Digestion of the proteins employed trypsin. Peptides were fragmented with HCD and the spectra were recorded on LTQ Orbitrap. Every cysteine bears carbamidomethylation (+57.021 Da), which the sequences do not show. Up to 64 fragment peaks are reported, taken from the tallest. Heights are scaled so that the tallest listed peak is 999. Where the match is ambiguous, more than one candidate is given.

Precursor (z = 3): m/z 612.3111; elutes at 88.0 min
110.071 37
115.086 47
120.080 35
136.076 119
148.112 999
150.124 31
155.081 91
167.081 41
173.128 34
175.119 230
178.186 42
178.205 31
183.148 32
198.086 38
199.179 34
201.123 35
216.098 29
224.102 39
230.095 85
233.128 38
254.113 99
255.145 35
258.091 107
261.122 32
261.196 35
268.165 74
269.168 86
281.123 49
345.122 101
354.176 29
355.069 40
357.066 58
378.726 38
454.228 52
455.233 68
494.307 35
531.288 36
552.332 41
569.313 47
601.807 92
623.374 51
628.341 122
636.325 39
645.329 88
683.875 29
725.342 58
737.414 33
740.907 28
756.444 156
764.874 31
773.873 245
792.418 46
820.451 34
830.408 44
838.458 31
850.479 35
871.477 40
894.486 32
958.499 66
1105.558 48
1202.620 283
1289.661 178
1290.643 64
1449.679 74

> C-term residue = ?
Arginine, symbol R.

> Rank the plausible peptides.
(+28.03)-FIPCSPFSDYVYK(+28.03)R, probability 0.90

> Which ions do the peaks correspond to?
Imm-F 120.080, Imm-Y 136.076, a1+ 148.112, y1+ 175.119, PC-CO internal 230.095, PC internal 258.091, a2+ 261.196, PCS internal 345.122, y5++ 378.726, y3+ 494.307, y9++ 601.807, y10-H2O++ 636.325, y10++ 645.329, y11++ 725.342, y5+ 756.444, y12-H2O++ 764.874, y12++ 773.873, y13++ 830.408, y6+ 871.477, y7+ 958.499, y8+ 1105.558, y9+ 1202.620, y10+ 1289.661, y11+ 1449.679

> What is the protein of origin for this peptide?
Dihydropyrimidinase-related protein 3 (Dpysl3, Q62188), residues 468 to 481.

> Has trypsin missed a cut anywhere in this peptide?
There are none.

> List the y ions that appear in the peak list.
y1, y3, y5, y6, y7, y8, y9, y10, y11, y12 and y13.